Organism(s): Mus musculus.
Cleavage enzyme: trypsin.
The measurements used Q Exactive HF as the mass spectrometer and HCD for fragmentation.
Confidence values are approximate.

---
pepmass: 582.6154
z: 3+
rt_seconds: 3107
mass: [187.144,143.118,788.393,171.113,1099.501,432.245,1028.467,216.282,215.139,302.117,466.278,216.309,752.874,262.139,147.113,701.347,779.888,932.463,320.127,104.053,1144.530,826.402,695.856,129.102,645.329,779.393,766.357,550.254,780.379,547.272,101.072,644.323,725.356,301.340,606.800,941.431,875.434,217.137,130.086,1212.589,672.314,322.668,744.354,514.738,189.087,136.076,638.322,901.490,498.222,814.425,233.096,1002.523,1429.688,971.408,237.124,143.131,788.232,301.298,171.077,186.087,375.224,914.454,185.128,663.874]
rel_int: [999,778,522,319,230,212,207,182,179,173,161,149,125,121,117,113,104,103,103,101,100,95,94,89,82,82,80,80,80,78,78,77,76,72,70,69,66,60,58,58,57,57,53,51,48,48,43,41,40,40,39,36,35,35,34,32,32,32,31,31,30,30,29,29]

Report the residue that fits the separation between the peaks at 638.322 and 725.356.
Gap: 87.034 | Match: serine (S) | Residue mass: 87.032

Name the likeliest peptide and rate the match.
TLSTMIASDTSGDYRK
Match probability: 99%

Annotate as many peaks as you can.
  187.144 a2
  1099.501 y10
  1028.467 y9
  215.139 b2
  302.117 internal STM-H2O
  466.278 y3
  147.113 y1
  320.127 internal STM
  104.053 imm. M
  826.402 y7
  129.102 y1-H2O
  766.357 y14^2+
  550.254 y10^2+
  725.356 y6
  606.800 y11^2+
  941.431 y8
  130.086 y1-NH3
  1212.589 y11
  672.314 y12^2+
  514.738 y9^2+
  136.076 imm. Y
  638.322 y5

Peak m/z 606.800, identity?
m/z 606.800 is due to y11^2+, that is, the last 11 residues (IASDTSGDYRK), charge 2+.

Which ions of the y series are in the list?
y1, y3, y5, y6, y7, y8, y9, y10, y11, y12 and y14.

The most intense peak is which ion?
m/z 187.144 represents a2, namely the first 2 residues (TL), charge 1+, minus CO.